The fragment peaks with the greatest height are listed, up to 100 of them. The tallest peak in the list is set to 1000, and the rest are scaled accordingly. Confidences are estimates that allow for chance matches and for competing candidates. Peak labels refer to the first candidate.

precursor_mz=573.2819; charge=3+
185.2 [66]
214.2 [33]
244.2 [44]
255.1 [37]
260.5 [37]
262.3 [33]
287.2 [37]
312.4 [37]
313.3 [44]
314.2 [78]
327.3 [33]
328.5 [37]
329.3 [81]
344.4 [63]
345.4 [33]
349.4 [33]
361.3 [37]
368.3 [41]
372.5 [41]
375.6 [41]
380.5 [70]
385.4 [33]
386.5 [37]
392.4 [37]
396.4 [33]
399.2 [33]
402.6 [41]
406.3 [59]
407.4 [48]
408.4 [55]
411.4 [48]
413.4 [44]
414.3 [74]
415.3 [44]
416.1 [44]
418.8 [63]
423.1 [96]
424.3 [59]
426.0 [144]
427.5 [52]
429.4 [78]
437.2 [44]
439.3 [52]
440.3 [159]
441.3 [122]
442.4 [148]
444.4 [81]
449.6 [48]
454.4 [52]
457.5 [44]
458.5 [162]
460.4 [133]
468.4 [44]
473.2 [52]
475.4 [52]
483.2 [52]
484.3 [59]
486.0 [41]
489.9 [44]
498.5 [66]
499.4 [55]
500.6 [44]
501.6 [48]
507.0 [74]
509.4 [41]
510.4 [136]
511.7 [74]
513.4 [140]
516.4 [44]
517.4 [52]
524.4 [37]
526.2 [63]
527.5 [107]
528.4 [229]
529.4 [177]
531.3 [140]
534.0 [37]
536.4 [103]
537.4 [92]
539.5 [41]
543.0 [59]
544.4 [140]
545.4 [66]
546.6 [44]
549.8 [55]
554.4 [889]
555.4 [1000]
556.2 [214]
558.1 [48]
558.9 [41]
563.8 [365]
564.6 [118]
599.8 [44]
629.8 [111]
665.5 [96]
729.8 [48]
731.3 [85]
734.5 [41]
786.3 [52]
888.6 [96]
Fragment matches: 460.4 -> y4, 531.3 -> y5 +A, 888.6 -> y8 +DEI, 244.2 -> b2 +NE, 731.3 -> b6, 629.8 -> b11^2, 665.5 -> b12^2 +A, 442.4 -> y4-H2O, 513.4 -> y5-H2O
Top hit: NEMENLVDEIAAEIK
Match confidence: probable, 90%
Modifications: none; Elemental formula: C72H120N18O28S; Backbone bonds with an ion: 6 of 14; Protein match: Gas vesicle protein (BatF92_16460, A0A0P0FMX8); Protein's organism: Bacteroides thetaiotaomicron

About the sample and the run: Sample origin: Bacteroides thetaiotaomicron. Peptides were generated by digestion with trypsin. Instrument | LTQ Orbitrap Classic. Expect fragment mass errors of up to 0.5 m/z.